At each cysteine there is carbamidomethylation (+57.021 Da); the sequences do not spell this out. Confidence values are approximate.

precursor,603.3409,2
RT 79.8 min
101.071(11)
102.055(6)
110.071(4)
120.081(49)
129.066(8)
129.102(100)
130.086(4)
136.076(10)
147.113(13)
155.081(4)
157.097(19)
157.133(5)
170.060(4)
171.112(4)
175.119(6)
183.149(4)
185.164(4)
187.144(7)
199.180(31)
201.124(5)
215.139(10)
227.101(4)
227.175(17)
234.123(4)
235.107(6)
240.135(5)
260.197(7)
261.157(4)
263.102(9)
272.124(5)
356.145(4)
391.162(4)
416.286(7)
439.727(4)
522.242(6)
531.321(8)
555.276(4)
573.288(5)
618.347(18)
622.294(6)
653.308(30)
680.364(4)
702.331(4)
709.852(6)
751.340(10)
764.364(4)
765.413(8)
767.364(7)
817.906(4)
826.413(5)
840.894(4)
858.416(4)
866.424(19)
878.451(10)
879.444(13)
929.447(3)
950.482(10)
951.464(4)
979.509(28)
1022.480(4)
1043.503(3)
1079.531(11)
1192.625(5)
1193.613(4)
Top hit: LIIGEAYAVEK
Confidence: fairly high
Could also be: -
Chemical formula: C56H92N12O17
Intensity explained: 36%
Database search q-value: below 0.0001
Assigned peaks: 129.102 = y1-H2O; 199.180 = a2; 979.509 = y9; 866.424 = y8; 227.175 = b2; 147.113 = y1; 136.076 = imm(Y); 102.055 = imm(E); 130.086 = y1-NH3; 680.364 = y6

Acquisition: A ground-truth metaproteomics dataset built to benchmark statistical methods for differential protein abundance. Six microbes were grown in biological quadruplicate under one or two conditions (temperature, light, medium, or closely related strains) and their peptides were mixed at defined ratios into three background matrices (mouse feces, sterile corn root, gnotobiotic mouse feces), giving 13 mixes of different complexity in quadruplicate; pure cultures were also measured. The proteins had been digested by trypsin. The instrument was Orbitrap Exploris 480, and the fragmentation method was HCD.